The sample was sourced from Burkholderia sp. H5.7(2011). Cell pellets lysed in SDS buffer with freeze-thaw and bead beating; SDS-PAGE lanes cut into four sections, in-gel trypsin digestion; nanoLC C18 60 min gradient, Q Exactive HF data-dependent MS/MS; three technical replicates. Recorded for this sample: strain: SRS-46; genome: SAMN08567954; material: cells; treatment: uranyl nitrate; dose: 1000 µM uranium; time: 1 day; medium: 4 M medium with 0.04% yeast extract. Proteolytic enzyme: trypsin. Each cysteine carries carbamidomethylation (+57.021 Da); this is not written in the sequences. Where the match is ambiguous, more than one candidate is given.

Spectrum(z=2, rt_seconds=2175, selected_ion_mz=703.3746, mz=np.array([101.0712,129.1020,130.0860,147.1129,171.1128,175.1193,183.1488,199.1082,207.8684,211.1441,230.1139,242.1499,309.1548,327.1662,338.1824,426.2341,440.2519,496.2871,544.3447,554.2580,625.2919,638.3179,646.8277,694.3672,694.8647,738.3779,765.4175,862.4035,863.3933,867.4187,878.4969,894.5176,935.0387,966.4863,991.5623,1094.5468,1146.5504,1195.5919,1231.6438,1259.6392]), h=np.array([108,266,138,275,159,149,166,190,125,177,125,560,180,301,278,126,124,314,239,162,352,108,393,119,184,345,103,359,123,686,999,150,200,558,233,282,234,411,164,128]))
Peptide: IPTQVEIASEYR (prob. 0.99)
PTMs: none
Molecular formula: C62H100N16O21
Calculated monoisotopic mass: 1404.7249 Da
Precursor error: +6.9 ppm
Explained intensity: 55%
Backbone bonds with an ion: 10 of 11
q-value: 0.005
Neutral mass: 1404.735 Da
Order not shown by the fragments: S9-E10
Ion assignments:
mz,ion
101.07,imm Q
171.11,internal-PT-CO
175.12,y1
183.15,a2
199.11,internal-PT
211.14,b2
230.11,internal-TQ
309.15,internal-PTQ-H2O
327.17,internal-PTQ
338.18,y2
426.23,internal-PTQV
440.25,b4
554.26,y4
625.29,y5
638.32,y11-NH3++
646.83,y11++
694.37,precursor-H2O++
694.86,precursor-NH3++
738.38,y6
867.42,y7
966.49,y8
1094.55,y9
1195.59,y10